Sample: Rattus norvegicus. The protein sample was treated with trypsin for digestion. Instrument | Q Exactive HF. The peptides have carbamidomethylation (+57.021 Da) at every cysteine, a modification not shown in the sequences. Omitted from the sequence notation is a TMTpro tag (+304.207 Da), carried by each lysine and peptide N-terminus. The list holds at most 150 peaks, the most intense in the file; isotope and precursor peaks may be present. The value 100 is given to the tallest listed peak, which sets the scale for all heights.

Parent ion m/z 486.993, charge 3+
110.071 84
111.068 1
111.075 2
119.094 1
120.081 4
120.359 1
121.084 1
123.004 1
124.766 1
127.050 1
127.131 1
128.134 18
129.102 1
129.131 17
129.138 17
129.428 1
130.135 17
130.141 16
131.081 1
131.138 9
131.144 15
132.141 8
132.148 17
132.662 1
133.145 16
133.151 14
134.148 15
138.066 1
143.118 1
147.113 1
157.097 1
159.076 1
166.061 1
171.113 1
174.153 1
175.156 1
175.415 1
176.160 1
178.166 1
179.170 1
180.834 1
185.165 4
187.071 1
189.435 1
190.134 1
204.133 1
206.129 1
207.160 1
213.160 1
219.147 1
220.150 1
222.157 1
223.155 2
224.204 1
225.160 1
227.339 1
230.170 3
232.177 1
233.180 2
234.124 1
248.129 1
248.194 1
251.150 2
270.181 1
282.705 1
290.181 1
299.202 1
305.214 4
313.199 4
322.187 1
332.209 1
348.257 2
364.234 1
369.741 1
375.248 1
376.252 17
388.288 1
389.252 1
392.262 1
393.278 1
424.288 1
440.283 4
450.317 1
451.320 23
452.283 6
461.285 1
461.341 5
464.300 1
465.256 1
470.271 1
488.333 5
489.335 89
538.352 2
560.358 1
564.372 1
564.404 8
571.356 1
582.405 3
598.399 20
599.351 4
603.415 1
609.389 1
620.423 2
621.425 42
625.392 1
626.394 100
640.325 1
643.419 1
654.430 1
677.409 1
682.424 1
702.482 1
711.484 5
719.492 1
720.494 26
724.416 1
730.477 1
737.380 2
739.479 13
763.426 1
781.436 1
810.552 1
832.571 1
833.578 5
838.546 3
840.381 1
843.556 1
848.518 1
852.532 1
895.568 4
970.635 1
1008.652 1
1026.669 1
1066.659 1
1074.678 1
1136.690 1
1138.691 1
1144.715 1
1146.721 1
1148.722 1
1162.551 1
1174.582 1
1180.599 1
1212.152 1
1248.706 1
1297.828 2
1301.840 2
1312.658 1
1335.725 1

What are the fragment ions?
626.394	b3
489.335	b2
110.071	H immonium
621.425	y3
720.494	y4
451.320	y1
598.399	a3
128.134	reporter ion
130.135	reporter ion
132.148	reporter ion
376.252	b1
129.138	reporter ion
129.131	reporter ion
130.141	reporter ion
133.145	reporter ion
134.148	reporter ion
131.144	reporter ion
133.151	reporter ion
739.479	b4
131.138	reporter ion
132.141	reporter ion
564.404	y2
833.578	y5
711.484	a4
461.341	a2
895.568	b6
185.165	int LV-CO
305.214	tag ion
838.546	b5
111.075	H immonium 13C
251.150	int LH
348.257	a1
223.155	int LH-CO
810.552	a5
270.181	int LVG
213.160	int LV
970.635	y6
603.415	y3-H2O
143.118	int GL-CO
1008.652	b7
282.705	y2++
702.482	y4-H2O
364.234	int LHL
157.097	int VG
129.102	int VG-CO
127.131	reporter ion
171.113	int GL

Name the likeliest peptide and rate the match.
{"ALHLVGLK": "99%"}